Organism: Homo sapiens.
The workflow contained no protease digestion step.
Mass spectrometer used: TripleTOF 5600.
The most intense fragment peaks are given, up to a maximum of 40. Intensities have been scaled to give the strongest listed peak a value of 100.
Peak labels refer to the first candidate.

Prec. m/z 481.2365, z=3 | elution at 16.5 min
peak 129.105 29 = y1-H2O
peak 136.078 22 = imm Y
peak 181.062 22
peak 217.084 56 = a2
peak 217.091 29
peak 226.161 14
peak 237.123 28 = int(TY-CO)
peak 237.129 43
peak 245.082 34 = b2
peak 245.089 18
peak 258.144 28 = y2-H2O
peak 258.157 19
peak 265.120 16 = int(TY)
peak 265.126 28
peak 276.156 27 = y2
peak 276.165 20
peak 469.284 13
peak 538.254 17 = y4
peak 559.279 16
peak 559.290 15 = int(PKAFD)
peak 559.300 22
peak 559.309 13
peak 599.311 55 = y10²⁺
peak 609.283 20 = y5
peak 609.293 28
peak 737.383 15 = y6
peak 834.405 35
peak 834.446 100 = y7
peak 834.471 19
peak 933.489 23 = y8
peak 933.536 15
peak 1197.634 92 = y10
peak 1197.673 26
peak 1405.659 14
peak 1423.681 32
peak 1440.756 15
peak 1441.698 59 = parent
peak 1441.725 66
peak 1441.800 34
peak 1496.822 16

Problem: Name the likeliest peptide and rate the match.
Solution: DETYVPKAFDEK
Match probability: 99%

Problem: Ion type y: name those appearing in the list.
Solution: y2, y4, y5, y6, y7, y8 and y10.

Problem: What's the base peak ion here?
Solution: m/z 834.446 is assigned as y7, that is, the last 7 residues (PKAFDEK), charge 1+.